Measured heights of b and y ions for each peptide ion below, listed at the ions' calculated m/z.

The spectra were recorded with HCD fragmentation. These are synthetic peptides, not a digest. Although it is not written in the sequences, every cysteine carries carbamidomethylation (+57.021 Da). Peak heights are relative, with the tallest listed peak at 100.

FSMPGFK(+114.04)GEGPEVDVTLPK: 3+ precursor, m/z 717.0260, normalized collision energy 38
1482.780,1 y(13)
1240.642,8 y(12)
1183.620,2 y(11)
1054.578,8 y(10)
997.556,6 y(9)
900.504,7 y(8)
892.465,5 y(16)++
771.461,10 y(7)
672.393,14 y(6)
557.366,11 y(5)
499.282,4 y(9)++
458.297,10 y(4)
357.250,12 y(3)
244.166,100 y(2)
235.108,33 b(2)
147.113,16 y(1)

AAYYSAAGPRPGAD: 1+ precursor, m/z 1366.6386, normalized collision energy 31
1061.501,22 y(11)
898.438,24 y(10)
852.389,13 b(9)
811.406,24 y(9)
755.336,18 b(8)
740.369,33 y(8)
669.331,49 y(7)
627.277,11 b(6)
612.310,100 y(6)
556.240,16 b(5)
515.257,13 y(5)
306.145,18 b(3)

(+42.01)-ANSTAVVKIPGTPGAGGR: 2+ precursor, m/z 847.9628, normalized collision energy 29
1380.796,3 y(15)
1279.748,7 y(14)
1208.711,11 y(13)
1109.643,27 y(12)
1010.574,34 y(11)
926.531,24 b(9)
882.479,30 y(10)
791.439,2 y(17)++
769.395,100 y(9)
734.418,2 y(16)++
690.902,2 y(15)++
685.352,8 b(7)
672.342,3 y(8)
640.378,1 y(14)++
615.321,1 y(7)
586.283,28 b(6)
514.273,9 y(6)
505.791,2 y(11)++
487.215,21 b(5)
416.178,6 b(4)
385.201,1 y(9)++
315.130,5 b(3)
289.162,1 y(3)
228.098,4 b(2)
175.119,3 y(1)

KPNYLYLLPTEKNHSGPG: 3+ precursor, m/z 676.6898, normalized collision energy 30
1136.569,5 y(11)
1023.485,73 y(10)
1005.577,37 b(8)
950.484,8 y(17)++
928.489,7 b(16)++
926.433,14 y(9)
901.957,2 y(16)++
899.978,5 b(15)++
892.493,73 b(7)
856.462,6 b(14)++
825.385,10 y(8)
779.409,40 b(6)
763.404,3 y(14)++
706.862,2 y(13)++
696.342,7 y(7)
616.345,14 b(5)
568.788,10 y(11)++
568.247,6 y(6)
512.246,100 y(10)++
463.720,3 y(9)++
454.204,5 y(5)
446.750,5 b(7)++
390.208,4 b(6)++
348.675,2 y(7)++
317.146,7 y(4)
230.114,15 y(3)
226.155,4 b(2)
173.092,32 y(2)

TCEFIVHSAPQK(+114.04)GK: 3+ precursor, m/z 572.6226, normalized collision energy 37
1178.664,2 y(10)
1065.580,14 y(9)
966.512,40 y(8)
829.453,56 y(7)
807.906,4 y(13)++
742.421,31 y(6)
727.891,6 y(12)++
671.383,100 y(5)
663.370,10 y(11)++
651.281,2 b(5)
589.836,5 y(10)++
574.331,6 y(4)
538.197,6 b(4)
533.294,9 y(9)++
483.759,25 y(8)++
446.272,40 y(3)
444.208,2 b(7)++
391.128,11 b(3)
336.195,9 y(5)++
262.086,38 b(2)
204.134,17 y(2)
147.113,7 y(1)